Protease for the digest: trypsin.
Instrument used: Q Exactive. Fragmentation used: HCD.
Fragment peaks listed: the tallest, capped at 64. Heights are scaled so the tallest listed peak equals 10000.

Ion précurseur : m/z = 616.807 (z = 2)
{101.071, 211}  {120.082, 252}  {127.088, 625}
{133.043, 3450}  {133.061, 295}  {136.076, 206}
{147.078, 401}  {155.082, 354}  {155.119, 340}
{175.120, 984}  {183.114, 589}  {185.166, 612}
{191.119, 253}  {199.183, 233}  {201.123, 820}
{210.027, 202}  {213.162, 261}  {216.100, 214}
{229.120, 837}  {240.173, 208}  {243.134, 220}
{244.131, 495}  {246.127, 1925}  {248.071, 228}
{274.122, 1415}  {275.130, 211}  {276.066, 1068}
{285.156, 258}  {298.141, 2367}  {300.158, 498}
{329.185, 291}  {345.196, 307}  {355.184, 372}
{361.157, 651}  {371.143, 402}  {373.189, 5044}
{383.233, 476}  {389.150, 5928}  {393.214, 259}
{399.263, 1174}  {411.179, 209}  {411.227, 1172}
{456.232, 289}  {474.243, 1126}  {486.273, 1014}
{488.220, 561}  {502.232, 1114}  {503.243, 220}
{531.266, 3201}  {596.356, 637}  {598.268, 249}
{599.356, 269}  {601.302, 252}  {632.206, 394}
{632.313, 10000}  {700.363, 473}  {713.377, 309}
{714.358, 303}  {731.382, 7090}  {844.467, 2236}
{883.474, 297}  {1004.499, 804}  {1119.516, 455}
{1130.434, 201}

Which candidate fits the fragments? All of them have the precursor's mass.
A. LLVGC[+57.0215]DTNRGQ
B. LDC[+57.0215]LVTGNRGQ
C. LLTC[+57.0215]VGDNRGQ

Answer B: LDC[+57.0215]LVTGNRGQ.

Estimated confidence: firm, 99%
Interpreted peaks:
imm. Q	101.071
imm. C(cam)	133.043
y1	147.078
LV-CO internal	185.166
a2	201.123
LV internal	213.162
b2	229.120
C[+57.0215]L-CO internal	246.127
DC[+57.0215]-CO internal	248.071
C[+57.0215]L internal	274.122
DC[+57.0215] internal	276.066
a3	361.157
b3-H2O	371.143
C[+57.0215]LV internal	373.189
b3	389.150
y4-H2O	456.232
y4	474.243
DC[+57.0215]LV internal	488.220
b4	502.232
y5	531.266
b5	601.302
y6	632.313
y7-H2O	713.377
y7-NH3	714.358
y7	731.382
y8	844.467
y9	1004.499
y10	1119.516